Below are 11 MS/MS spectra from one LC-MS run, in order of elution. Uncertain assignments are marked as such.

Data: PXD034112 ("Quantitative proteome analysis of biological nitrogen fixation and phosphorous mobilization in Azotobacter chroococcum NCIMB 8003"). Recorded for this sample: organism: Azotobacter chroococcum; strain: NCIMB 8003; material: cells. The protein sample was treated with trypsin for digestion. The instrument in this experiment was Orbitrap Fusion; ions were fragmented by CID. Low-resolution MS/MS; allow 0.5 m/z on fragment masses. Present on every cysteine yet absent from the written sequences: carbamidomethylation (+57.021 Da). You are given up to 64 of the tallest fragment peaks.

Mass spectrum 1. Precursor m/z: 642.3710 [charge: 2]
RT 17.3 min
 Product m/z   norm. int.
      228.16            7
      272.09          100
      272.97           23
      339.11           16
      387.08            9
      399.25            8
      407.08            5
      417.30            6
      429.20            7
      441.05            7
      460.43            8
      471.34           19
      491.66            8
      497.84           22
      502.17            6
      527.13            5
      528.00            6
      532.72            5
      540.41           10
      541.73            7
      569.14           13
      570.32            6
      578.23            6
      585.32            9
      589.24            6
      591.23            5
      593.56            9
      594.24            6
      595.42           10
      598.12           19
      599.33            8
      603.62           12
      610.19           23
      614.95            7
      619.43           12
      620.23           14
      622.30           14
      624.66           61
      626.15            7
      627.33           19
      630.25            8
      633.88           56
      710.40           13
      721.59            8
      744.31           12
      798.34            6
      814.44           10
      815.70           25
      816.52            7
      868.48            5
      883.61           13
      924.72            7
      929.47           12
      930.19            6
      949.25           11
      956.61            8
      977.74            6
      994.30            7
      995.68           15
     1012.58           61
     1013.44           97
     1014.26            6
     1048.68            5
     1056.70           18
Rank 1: ARQLATGGKEPR - fairly confident
Order not fixed by the main ion series: A1-R2, Q3-L4, T6-K9, P11-R12
Ion assignments: b2 = 228.16, y2 = 272.09, b3-NH3 = 339.11, b5 = 540.41, y7 = 744.31, y8 = 815.70, y8 13C = 816.52, b9 = 883.61, b10-NH3 = 995.68, b10 = 1012.58, y10 = 1056.70

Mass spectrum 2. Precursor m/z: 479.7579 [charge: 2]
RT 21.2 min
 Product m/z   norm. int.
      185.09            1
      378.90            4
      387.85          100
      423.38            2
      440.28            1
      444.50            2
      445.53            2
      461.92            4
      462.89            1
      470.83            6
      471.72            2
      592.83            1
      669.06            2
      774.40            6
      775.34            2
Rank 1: LAPGTSGEAR - fairly confident
Order not fixed by the main ion series: L1-A2, P3-T5, S6-R10
Ion assignments: y8-H2O 2+ = 378.90, y8 2+ = 387.85, b5 = 440.28, prec-H2O 2+ = 470.83, y8 = 774.40, y8 13C = 775.34

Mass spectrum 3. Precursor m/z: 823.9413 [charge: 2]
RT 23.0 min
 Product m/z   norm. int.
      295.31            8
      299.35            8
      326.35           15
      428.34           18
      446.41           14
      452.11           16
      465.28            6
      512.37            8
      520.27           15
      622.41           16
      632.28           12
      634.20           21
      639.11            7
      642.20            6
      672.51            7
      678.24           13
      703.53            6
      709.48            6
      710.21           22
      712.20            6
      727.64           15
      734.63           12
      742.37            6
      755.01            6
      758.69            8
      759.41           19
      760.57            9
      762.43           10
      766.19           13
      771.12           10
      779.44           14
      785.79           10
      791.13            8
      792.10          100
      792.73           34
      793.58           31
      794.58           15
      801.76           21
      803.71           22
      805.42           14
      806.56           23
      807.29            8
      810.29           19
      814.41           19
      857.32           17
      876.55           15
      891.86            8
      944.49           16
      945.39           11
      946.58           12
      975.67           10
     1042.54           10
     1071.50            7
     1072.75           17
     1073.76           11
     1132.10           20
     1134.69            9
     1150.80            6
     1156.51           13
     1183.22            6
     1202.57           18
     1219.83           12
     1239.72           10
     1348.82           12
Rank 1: GLKEM(ox)QSPESVAAKR - fairly confident
Order not fixed by the main ion series: G1-K3, P8-V11, A12-R15
Ion assignments: b3 = 299.35, b4 = 428.34, b6 = 703.53, y7-H2O = 742.37, y8 = 857.32, y9 = 944.49, y9 13C = 945.39, y10 = 1072.75, y10 13C = 1073.76, b11 = 1202.57, y11 = 1219.83, y12 = 1348.82

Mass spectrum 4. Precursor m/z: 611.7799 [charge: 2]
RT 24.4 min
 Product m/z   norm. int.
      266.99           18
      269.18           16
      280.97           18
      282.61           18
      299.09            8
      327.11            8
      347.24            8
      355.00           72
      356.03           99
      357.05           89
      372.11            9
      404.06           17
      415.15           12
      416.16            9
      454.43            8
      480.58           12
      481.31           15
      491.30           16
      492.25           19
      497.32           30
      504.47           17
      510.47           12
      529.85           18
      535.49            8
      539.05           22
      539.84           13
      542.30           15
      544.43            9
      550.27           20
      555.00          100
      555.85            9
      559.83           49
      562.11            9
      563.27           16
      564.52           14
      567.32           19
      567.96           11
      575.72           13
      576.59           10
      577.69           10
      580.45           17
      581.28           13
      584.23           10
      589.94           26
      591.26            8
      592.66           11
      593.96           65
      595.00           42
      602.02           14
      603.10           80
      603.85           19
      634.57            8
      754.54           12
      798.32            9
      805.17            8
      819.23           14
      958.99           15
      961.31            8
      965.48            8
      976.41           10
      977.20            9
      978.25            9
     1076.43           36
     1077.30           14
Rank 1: M(ox)QAEGQASGTVQ - fairly confident
Order not fixed by the main ion series: M1-Q6, G9-V11
Ion assignments: y3 or b3 = 347.24, y4 = 404.06, y5 = 491.30, y6 = 562.11, prec-H2O 2+ = 603.10, b8 = 819.23, b11 = 1076.43, b11 13C = 1077.30

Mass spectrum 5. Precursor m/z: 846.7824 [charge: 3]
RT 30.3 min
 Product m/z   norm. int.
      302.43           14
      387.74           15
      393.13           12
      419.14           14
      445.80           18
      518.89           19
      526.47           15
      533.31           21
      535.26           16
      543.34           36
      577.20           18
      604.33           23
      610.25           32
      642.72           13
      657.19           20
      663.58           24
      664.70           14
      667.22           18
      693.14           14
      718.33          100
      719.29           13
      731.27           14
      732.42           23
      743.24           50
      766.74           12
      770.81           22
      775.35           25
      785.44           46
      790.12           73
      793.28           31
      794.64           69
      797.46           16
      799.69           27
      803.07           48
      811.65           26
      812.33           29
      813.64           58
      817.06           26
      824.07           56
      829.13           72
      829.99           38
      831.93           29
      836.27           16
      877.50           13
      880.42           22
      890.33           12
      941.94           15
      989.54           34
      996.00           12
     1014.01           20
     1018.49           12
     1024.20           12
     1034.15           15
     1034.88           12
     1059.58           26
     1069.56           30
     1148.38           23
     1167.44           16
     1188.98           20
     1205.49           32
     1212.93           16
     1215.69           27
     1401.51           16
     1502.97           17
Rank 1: KDGKLDNQHTSTGSQQGNVALLAR - confident
Order not fixed by the main ion series: G3-D6, N7-H9, T10-T12, G13-S14, G17-V19, L21-R24
Ion assignments: b9 2+ = 518.89, y10 2+ = 535.26, y5 = 543.34, b6 = 657.19, b12 2+ = 663.58, b15 2+ = 799.69, y8 = 813.64, y18 2+ = 941.94, b19-H2O 2+ = 989.54, b9-H2O = 1018.49, b20 2+ = 1034.15, y10 = 1069.56, y22 2+ = 1148.38, y23 2+ = 1205.49, y15 = 1502.97

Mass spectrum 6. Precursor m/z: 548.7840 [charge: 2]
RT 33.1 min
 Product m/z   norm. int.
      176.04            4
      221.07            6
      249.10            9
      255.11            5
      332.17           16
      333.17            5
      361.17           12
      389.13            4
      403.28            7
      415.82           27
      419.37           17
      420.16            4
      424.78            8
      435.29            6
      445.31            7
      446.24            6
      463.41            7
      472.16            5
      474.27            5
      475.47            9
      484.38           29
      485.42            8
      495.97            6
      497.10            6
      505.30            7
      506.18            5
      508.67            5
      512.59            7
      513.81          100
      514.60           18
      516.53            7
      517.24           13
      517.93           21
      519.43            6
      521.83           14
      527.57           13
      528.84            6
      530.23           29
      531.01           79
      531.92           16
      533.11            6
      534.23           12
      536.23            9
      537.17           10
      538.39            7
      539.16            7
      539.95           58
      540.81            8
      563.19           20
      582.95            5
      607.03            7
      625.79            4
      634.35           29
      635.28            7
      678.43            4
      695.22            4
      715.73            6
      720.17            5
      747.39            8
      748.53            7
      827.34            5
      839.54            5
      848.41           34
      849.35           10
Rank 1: FTTLACGGAAK - confident
Order not fixed by the main ion series: G7-K11
Ion assignments: a2 = 221.07, b2 = 249.10, b3-H2O = 332.17, y5 = 403.28, y9-H2O 2+ = 415.82, a4 = 435.29, b4-H2O = 445.31, y10 2+ = 475.47, b5 = 534.23, prec-H2O 2+ = 539.95, y6 = 563.19, y7 = 634.35, y7 13C = 635.28, y8 = 747.39, y9 = 848.41, y9 13C = 849.35

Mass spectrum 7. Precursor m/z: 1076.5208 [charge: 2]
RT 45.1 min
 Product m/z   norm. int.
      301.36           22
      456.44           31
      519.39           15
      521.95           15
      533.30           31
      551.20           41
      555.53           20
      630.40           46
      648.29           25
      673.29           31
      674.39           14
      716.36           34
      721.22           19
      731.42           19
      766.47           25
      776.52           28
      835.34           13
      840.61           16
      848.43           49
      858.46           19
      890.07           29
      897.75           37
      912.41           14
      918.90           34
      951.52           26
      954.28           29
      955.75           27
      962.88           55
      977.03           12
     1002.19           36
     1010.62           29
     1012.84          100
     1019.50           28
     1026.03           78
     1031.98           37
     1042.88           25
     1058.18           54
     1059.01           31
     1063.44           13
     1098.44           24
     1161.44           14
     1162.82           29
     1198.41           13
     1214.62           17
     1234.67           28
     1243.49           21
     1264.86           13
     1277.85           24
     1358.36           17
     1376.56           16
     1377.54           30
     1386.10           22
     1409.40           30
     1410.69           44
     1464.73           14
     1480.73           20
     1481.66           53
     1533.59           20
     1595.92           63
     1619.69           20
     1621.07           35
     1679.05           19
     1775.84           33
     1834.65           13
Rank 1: AGDDVVDAEFEEVKDSKGNK - confident
Order not fixed by the main ion series: A1-G2, A8-F10, E11-V13, S16-K17, G18-K20
Ion assignments: y5 = 533.30, y6 = 648.29, y7 = 776.52, y8-NH3 = 858.46, y16 2+ = 897.75, y18 2+ = 1012.84, b10 = 1019.50, b13 = 1376.56, y13 = 1480.73, y14 = 1595.92, b15 = 1619.69, b17 = 1834.65

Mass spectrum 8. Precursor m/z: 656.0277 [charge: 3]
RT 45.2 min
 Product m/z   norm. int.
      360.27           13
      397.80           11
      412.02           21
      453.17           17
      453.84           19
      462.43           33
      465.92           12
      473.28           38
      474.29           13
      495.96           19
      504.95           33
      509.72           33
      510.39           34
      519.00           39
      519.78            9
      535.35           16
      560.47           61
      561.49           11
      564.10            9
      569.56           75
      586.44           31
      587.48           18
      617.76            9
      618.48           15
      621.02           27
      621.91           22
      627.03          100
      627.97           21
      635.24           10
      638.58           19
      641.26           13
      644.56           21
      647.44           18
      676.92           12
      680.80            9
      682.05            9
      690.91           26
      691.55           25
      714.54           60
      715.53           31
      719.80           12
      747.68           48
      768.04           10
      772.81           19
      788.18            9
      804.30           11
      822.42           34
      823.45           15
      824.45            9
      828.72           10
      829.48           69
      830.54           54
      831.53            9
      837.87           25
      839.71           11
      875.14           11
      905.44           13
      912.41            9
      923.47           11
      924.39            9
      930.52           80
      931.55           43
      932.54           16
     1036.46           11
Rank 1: YEVHHGVTITDGAIIAAAK - confident
Order not fixed by the main ion series: Y1-V3, H4-V7, G12-A13, A18-K19
Ion assignments: y4 = 360.27, b8 2+ = 462.43, y10 2+ = 465.92, y5 = 473.28, y5 13C = 474.29, b9 2+ = 519.00, b10 2+ = 569.56, y6 = 586.44, b11 2+ = 627.03, b13 2+ = 690.91, y8 = 714.54, y8 13C = 715.53, b14 2+ = 747.68, y16 2+ = 788.18, b7 = 822.42, b7 13C = 823.45, y9 = 829.48, b16 2+ = 839.71, b17 2+ = 875.14, b8-H2O = 905.44, b8 = 923.47, y10 = 930.52, y10 13C = 931.55, b9 = 1036.46

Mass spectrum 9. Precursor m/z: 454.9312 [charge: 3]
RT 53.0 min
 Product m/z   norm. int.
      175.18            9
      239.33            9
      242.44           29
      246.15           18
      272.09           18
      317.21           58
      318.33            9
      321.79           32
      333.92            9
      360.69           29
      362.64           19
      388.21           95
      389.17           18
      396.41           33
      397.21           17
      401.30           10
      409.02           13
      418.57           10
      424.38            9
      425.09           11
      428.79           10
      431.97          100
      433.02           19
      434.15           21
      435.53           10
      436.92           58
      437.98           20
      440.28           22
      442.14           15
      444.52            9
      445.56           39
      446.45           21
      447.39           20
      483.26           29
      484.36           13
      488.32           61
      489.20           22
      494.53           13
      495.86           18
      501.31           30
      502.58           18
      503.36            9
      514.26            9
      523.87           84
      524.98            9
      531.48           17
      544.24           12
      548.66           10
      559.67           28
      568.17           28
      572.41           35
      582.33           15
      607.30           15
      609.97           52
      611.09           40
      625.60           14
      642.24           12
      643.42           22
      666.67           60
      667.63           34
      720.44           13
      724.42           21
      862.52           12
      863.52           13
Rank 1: HNVANALAALAAAR - confident
Order not fixed by the main ion series: H1-A6
Ion assignments: y1 = 175.18, y2 = 246.15, y3 = 317.21, b7 2+ = 360.69, y4 = 388.21, y4 13C = 389.17, b8 2+ = 396.41, b9 2+ = 431.97, b10 2+ = 488.32, y5 = 501.31, b11 2+ = 523.87, y6 = 572.41, b6 = 607.30, y7 = 643.42, b7 = 720.44, b9 = 862.52

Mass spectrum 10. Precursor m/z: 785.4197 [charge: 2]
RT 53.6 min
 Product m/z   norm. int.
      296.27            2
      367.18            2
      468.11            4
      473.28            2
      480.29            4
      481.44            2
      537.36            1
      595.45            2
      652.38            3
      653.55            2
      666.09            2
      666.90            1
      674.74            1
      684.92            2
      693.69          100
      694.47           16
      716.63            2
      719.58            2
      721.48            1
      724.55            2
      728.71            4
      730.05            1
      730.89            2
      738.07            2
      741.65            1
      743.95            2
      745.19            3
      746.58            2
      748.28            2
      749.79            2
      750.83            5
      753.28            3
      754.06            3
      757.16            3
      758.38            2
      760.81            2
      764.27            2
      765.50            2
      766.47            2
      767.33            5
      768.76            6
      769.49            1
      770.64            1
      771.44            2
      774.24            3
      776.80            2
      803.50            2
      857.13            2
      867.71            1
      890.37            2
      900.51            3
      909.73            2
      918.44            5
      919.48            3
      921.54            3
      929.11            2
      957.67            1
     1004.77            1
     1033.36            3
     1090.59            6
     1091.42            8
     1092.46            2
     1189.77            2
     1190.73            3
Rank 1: AIPVVGDPDETTISR - leaning; else AIPVVGDDPETTISR - doubtful
Two adjacent residues could be the other way round.
Ion assignments for the leading candidate: b5 = 480.29, y11 2+ = 595.45, b7 = 652.38, y13 2+ = 693.69, y8-H2O = 900.51, y8 = 918.44, y8 13C = 919.48, y10 = 1090.59

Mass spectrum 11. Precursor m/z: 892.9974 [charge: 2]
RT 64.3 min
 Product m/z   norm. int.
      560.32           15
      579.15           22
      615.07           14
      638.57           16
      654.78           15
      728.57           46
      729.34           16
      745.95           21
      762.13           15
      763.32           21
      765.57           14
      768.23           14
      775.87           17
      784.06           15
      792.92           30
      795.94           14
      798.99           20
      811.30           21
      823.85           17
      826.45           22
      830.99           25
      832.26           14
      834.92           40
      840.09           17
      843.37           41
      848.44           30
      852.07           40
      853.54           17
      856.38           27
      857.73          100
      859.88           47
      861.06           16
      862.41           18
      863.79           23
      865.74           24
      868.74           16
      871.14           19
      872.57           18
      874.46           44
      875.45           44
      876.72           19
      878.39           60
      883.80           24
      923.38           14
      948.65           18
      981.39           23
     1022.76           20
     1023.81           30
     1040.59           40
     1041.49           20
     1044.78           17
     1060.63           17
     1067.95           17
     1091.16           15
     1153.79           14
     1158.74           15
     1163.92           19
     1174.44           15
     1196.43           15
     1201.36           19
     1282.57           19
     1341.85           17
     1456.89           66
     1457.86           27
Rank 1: SNPFSVLAQLKRDPNV - fairly confident
Order not fixed by the main ion series: S1-V6, A8-L10, K11-R12, P14-N15
Ion assignments: y6 = 728.57, b15 2+ = 834.92, y9 = 1040.59, y9 13C = 1041.49, y10 = 1153.79, b12 = 1341.85, b13 = 1456.89, b13 13C = 1457.86